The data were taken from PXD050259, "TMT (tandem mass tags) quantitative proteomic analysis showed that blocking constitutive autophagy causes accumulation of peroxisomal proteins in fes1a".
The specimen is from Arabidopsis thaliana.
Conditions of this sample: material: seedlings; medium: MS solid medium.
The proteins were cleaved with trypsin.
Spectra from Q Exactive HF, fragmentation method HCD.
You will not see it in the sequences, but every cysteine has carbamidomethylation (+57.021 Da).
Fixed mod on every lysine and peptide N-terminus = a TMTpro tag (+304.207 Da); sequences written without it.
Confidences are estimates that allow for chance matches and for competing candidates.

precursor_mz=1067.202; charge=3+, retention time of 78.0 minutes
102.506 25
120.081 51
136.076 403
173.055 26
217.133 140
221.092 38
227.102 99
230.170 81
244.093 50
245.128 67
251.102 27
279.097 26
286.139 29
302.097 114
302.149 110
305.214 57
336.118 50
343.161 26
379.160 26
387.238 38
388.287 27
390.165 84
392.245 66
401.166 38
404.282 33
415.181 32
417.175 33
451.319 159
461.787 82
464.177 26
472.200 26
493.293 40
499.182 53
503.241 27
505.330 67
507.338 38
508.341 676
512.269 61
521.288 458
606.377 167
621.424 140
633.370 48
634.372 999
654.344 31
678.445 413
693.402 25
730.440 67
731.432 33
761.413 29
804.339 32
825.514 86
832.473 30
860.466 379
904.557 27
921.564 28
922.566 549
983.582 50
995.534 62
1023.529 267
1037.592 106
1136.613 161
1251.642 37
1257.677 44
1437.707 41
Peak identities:
451.319	y1
508.341	y2
621.424	y3
678.445	y4
825.514	y5
922.566	y6
461.787	y6(2+)
1037.592	y7
1257.677	y9
392.245	b1
521.288	b2
634.372	b3
860.466	b5
1023.529	b6
1136.613	b7
1251.642	b8
1437.707	b10
493.293	a2
606.377	a3
832.473	a5
995.534	a6
173.055	internal N(+0.98)G
217.133	internal PF-CO
221.092	internal YG
227.102	internal PE
244.093	internal AGD
245.128	internal PF
251.102	internal DY-CO
279.097	internal DY
286.139	internal LN(+0.98)G
302.097	internal N(+0.98)GE
302.149	internal PFG
336.118	internal GDY
343.161	internal VAGD
390.165	internal PEY
401.166	internal N(+0.98)GEV
415.181	internal LN(+0.98)GE
417.175	internal DPFG
499.182	internal DYGY
120.081	F immonium
136.076	Y immonium
305.214	tag ion
Possible peptides:
  SEIPEYLN(+0.98)GEVAGDYGYDPFGLGK, 98%
Modifications: deamidation on N8 | Share of listed intensity explained: 89% | Bond coverage: 16 of 23 | Order not fixed by the main ion series: P4-E5, G9-E10, V11-Y15, G16-Y17